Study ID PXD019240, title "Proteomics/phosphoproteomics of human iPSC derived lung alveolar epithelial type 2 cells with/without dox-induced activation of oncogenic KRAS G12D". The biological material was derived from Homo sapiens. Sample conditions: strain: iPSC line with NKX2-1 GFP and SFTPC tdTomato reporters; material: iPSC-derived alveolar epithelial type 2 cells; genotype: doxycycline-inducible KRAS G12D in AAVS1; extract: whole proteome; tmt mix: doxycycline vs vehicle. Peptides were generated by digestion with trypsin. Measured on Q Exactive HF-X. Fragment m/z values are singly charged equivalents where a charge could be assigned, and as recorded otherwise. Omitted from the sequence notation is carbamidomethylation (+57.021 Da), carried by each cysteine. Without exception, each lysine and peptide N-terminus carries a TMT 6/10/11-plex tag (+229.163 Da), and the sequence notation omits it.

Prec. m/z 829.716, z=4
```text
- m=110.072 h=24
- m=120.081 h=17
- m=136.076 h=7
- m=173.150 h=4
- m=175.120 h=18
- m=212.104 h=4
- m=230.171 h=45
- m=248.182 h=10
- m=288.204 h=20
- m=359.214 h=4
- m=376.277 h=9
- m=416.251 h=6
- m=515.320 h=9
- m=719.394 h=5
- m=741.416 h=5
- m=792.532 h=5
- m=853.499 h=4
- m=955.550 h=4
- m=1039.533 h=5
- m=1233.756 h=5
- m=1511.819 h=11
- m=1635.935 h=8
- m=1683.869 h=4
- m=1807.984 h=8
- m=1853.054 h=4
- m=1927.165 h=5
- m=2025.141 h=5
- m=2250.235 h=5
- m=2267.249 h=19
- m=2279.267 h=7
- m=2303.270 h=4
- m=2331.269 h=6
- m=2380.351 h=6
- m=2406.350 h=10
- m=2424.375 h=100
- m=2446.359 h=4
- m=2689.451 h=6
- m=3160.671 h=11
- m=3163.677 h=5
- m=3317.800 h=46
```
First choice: WVPEITHHCPKTPFLLVGTQIDLR, probability 0.90
PTMs: only the fixed ones
Elemental formula: C148[13C]8H245N37[15N]2O38S
Intensity explained: 32%
Bonds covered: 7 of 23
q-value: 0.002
Fragment ions: {"175.120": "y1", "288.204": "y2", "1927.165": "y15", "416.251": "b1", "515.320": "b2", "741.416": "b4", "955.550": "b6", "110.072": "imm H", "120.081": "imm F", "230.171": "cleaved tag"}